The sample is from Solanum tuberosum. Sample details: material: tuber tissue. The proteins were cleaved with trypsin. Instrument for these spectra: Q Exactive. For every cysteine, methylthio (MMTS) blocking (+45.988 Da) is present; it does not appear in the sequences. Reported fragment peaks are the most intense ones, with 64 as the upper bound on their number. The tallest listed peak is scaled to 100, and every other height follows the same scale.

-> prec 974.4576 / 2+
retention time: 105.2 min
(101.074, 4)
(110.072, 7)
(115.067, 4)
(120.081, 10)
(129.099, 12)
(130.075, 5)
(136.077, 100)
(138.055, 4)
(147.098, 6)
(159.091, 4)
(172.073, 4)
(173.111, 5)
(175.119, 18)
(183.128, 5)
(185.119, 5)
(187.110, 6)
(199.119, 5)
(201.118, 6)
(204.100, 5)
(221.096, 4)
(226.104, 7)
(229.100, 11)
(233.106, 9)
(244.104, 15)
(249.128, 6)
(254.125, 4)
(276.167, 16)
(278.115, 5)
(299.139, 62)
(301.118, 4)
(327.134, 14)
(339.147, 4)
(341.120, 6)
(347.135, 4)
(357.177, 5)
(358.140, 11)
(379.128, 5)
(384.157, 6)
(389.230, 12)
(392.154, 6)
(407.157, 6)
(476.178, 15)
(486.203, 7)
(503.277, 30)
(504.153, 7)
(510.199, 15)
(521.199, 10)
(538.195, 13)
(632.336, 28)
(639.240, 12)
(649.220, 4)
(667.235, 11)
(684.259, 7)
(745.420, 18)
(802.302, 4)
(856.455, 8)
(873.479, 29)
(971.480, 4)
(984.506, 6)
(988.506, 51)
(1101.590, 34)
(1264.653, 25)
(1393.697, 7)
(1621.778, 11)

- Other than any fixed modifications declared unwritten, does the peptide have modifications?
  Negative.

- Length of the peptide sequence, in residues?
  16 residues long.

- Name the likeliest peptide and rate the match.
  YYGGNEYIDQIENLTR
Assignment confidence: 99%
Not ruled out: none close

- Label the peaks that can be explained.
  immonium Y at 136.08, a2 at 299.14, y8 at 988.51, y9 at 1101.59, y7 at 873.48, y5 at 632.34, y10 at 1264.65, y1 at 175.12, y6 at 745.42, y2 at 276.17, b2 at 327.13, b5-NH3 at 538.20, b6-NH3 at 667.24, y14 at 1621.78, y7-NH3 at 856.46, y11 at 1393.70, b6 at 684.26, int. NEY at 407.16, int. YGGN at 392.15, b3 at 384.16, int. IDQ at 357.18, int. YGG at 278.12, y8-NH3 at 971.48, int. GN at 172.07

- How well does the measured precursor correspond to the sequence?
  From the calculated m/z, 974.4578, an error of -0.2 ppm follows.

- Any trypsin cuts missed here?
  Missed sites: 0.